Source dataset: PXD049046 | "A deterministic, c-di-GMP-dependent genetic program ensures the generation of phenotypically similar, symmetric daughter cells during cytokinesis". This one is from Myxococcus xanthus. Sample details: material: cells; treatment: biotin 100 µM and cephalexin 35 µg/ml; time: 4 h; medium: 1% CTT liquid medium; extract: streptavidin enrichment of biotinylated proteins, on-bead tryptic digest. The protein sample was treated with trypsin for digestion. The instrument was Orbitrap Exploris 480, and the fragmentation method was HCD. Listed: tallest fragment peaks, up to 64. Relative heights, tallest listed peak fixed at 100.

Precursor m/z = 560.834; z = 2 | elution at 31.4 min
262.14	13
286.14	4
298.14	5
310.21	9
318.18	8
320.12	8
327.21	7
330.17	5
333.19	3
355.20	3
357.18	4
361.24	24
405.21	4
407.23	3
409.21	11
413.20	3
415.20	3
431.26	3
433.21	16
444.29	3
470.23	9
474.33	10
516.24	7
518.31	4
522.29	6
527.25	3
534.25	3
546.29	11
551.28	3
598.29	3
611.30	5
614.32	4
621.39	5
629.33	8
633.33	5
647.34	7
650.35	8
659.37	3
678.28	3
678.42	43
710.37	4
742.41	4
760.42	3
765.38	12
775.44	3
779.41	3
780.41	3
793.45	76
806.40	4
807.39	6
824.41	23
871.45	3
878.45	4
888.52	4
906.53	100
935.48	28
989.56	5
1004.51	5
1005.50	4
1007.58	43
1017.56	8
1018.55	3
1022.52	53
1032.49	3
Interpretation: LTLDGFILTK 0.99
Chemical formula: C53H89N11O15
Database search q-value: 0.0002
Protein match: Signal recognition particle protein (ffh, A0AAE6G2Y4)
Position in protein: 249-258
Protein's organism: Myxococcus xanthus
Neutral mass: 1119.653 Da
Residues the ladder does not order: L8-K10
Fragment ions:
mz,ion
286.14,internal-LDG
310.21,b3-H2O
318.18,internal-GFI
320.12,internal-DGF
330.17,internal-TLD
361.24,y3
431.26,internal-GFIL
433.21,internal-LDGF
474.33,y4
621.39,y5
629.33,b6-H2O
647.34,b6
678.42,y6
742.41,b7-H2O
760.42,b7
775.44,y7-H2O
793.45,y7
888.52,y8-H2O
906.53,y8
989.56,y9-H2O
1007.58,y9